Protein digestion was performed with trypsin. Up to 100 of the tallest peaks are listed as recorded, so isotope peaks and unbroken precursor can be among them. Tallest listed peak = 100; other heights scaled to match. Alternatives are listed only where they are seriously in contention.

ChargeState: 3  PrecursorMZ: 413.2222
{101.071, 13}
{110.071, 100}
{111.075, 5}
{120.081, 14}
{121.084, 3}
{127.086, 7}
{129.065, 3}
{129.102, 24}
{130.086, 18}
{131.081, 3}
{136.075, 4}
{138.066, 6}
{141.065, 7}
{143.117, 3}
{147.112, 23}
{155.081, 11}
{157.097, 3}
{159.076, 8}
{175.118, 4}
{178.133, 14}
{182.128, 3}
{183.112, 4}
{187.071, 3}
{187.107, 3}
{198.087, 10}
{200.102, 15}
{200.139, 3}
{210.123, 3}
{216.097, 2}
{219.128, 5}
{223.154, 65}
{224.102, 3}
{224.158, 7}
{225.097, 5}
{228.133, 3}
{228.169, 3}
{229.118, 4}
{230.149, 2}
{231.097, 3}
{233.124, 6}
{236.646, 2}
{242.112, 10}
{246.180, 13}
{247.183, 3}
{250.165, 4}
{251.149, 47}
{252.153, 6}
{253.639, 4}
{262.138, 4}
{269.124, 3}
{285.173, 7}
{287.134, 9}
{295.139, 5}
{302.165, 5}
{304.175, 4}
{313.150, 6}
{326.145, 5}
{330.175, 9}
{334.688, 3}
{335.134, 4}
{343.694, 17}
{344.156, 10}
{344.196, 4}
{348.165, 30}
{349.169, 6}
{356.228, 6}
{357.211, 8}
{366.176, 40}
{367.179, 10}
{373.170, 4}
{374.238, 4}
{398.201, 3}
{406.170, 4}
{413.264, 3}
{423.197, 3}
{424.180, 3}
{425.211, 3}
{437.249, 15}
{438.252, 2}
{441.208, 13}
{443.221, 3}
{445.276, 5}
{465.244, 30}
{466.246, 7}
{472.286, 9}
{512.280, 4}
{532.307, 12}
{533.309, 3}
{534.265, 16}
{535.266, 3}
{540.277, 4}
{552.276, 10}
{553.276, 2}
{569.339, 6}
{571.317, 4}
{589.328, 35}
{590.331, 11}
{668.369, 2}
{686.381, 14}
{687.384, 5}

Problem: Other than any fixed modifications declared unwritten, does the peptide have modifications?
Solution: None.

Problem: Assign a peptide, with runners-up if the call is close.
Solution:
#1 HIDVSPGSAQVK: secure

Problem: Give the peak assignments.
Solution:
y1	147.112
y2	246.180
y3	374.238
y4	445.276
y5	532.307
y6	589.328
y7	686.381
y7 2+	343.694
b2	251.149
b3	366.176
b4	465.244
b4 2+	233.124
b5	552.276
y1-H2O	129.102
y1-NH3	130.086
y2-H2O	228.169
y3-H2O	356.228
y3-NH3	357.211
y6-H2O	571.317
y7-H2O	668.369
y7-H2O 2+	334.688
b3-H2O	348.165
b5-H2O	534.265
a2	223.154
a4	437.249
internal PG-CO	127.086
internal SA-CO	131.081
internal SA-H2O	141.065
internal PG	155.081
internal SA	159.076
internal VS	187.107
internal GSA-H2O	198.087
internal AQ	200.102
internal QV-CO	200.139
internal GSA	216.097
internal SPG-H2O	224.102
internal QV	228.133
internal ID	229.118
internal SPG	242.112
internal SAQ-H2O	269.124
internal SAQ	287.134
internal PGSA	313.150
internal GSAQ	344.156
internal PGSAQ	441.208
internal PGSAQV	540.277
Q immonium	101.071
H immonium	110.071
H immonium 13C	111.075
a2 13C	224.158
y2 13C	247.183
b2 13C	252.153
y7 2+ 13C	344.196
b3-H2O 13C	349.169
b3 13C	367.179
a4 13C	438.252
b4 13C	466.246
y5 13C	533.309
b5-H2O 13C	535.266
b5 13C	553.276
y6 13C	590.331
y7 13C	687.384

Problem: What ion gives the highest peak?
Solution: m/z 110.071, ion H immonium, the immonium ion of histidine.

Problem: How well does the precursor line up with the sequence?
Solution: By calculation the m/z is 413.2227, which means an error of -1.2 ppm.

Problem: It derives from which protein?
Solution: Hemoglobin subunit alpha-1/2 (Hba1, P01946), residues 46 to 57; the same sequence is also encoded elsewhere (other genes: 5).